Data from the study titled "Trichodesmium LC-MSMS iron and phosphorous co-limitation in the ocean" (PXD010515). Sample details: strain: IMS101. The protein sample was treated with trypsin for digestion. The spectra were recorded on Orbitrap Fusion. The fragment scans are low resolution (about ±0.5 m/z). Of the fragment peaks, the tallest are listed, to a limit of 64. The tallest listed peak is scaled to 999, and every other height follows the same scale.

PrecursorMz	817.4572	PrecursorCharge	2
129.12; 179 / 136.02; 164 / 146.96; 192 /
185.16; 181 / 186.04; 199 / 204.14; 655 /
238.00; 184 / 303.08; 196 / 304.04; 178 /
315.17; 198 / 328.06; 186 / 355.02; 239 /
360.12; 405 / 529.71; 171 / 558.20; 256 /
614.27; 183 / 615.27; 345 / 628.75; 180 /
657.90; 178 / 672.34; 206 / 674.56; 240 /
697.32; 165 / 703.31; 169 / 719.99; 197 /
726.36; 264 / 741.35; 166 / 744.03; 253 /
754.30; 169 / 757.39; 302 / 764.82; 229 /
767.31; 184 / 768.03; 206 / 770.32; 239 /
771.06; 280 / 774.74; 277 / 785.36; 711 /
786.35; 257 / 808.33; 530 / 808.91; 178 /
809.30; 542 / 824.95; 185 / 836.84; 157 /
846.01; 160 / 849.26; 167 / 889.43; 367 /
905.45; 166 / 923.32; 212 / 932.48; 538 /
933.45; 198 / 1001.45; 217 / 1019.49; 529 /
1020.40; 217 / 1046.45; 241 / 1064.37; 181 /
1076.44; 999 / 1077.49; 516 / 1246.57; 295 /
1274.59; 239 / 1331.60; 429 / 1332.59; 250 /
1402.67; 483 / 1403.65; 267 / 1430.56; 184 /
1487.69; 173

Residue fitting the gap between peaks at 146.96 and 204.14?
Subtraction gives 57.18, which matches the residue mass of glycine (G) (57.02).

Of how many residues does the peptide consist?
Its length is 16 residues.

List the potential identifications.
RPIASFIFSGPTGVGK [high]

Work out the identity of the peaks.
a1 at 129.12 | y1 at 146.96 | y2-H2O at 186.04 | y2 at 204.14 | y3 at 303.08 | y4 at 360.12 | y6 at 558.20 | y7 at 615.27 | b6 at 672.34 | a7 at 757.39 | b7-H2O at 767.31 | b7 at 785.36 | b7 M+1 at 786.35 | precursor-H2O^2 at 808.33 | precursor-NH3^2 at 809.30 | y9 at 849.26 | b8 at 932.48 | b8 M+1 at 933.45 | b9-H2O at 1001.45 | b9 at 1019.49 | b9 M+1 at 1020.40 | b10 at 1076.44 | b10 M+1 at 1077.49 | a12 at 1246.57 | b12 at 1274.59 | b13 at 1331.60 | b13 M+1 at 1332.59 | b14 at 1430.56 | b15 at 1487.69

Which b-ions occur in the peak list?
b6, b7, b8, b9, b10, b12, b13, b14 and b15.

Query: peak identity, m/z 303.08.
m/z 303.08 is y3: the last 3 residues (VGK), charge 1+.

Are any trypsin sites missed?
No missed cleavages.